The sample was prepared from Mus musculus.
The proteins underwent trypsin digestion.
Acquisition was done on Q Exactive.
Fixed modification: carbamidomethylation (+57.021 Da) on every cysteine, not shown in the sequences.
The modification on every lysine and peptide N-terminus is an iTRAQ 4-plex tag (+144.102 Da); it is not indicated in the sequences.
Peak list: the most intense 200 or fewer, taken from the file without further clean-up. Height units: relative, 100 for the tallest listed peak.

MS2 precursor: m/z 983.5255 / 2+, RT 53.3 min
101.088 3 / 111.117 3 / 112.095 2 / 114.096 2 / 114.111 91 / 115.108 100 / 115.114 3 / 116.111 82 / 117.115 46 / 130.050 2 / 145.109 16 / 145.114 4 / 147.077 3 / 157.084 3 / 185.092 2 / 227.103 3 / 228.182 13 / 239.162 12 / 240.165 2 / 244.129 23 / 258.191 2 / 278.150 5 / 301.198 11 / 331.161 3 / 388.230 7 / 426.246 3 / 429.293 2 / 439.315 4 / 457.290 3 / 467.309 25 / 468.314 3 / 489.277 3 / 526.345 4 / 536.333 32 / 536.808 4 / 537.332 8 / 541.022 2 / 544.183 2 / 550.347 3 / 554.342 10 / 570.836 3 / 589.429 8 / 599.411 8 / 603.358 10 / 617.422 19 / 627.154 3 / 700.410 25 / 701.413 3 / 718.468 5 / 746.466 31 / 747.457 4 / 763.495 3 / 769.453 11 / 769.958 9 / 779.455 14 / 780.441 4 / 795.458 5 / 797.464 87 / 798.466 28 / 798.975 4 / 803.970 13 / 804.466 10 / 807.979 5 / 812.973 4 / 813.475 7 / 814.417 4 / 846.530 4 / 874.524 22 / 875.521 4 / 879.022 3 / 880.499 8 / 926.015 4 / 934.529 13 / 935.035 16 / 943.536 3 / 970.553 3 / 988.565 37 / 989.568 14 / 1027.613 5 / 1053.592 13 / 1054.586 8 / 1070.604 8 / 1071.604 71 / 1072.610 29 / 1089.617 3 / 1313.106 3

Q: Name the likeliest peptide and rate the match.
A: LSKEQNT[Phospho]PPKSPQ, 99%

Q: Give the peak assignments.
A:
mz,ion
114.111,reporter
115.108,reporter
115.114,reporter
116.111,reporter
117.115,reporter
130.050,y1-NH3
145.109,tag ion
147.077,y1
185.092,int SP
227.103,y2-NH3
244.129,y2
258.191,b1
331.161,y3
457.290,int PKS
467.309,int PPK
468.314,int PPK 13C
489.277,int SKE
554.342,int PPKS
589.429,a3
599.411,b3-H2O
603.358,y4
617.422,b3
700.410,y5
701.413,y5 13C
718.468,a4
746.466,b4
769.453,b10-H3PO4++
769.958,b10-H3PO4++ 13C
779.455,y6-H2O
780.441,y6-NH3
797.464,y6
798.466,y6 13C
812.973,b11-H3PO4++
846.530,a5
874.524,b5
875.521,b5 13C
880.499,y7-H3PO4
934.529,precursor-H3PO4++
935.035,precursor-H3PO4++ 13C
970.553,b6-H2O
988.565,b6
989.568,b6 13C
1071.604,b7-H3PO4
1072.610,b7-H3PO4 13C